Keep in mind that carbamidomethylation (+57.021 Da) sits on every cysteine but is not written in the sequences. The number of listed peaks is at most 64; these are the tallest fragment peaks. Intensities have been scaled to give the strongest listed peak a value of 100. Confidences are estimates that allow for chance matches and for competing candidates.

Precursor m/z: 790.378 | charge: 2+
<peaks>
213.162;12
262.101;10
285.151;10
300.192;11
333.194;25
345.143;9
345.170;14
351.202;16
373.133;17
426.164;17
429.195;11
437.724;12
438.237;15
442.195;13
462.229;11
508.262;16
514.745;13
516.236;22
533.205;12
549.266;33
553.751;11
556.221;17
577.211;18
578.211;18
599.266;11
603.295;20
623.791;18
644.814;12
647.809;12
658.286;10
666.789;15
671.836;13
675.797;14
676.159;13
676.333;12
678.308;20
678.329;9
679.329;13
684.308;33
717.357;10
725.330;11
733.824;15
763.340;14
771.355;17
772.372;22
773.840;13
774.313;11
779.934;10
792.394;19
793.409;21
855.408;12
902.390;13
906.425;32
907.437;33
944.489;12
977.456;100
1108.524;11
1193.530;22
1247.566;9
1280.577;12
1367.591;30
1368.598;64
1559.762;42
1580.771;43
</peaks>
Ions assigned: 333.194 y2; 549.266 y4; 678.308 y5; 906.425 y7; 977.456 y8; 553.751 y9++; 1193.530 y10; 1280.577 y11; 1367.591 y12; 684.308 y12++; 733.824 y13++; 213.162 b2; 300.192 b3; 603.295 b6; 1247.566 b12; 675.797 y12-NH3++; 725.330 y13-NH3++; 771.355 b8-H2O; 262.101 internal SSS; 429.195 internal EADL
Candidate peptides:
1. LVSSSEADLETDWK (confidence 99%)
Modifications: none
Chemical formula: C68H106N16O27
Calculated monoisotopic mass: 1578.7413 Da
Cleavages seen: 10 of 13
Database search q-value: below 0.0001
Source protein: Probable amino-acid permease PB1C11.02 (SPCPB1C11.02, Q9C0V0)
Residues: 484-497
Protein's organism: Schizosaccharomyces pombe
Precursor neutral mass: 1578.741 Da
Order taken from the database: D8-L9, T11-D12, W13-K14

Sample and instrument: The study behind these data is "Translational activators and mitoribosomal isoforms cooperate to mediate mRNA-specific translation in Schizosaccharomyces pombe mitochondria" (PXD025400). Origin (species): Schizosaccharomyces pombe 927. Conditions of this sample: material: mitochondria; extract: anti-cMyc immunoprecipitate. The digest was prepared with trypsin. The measurements were made on timsTOF Pro.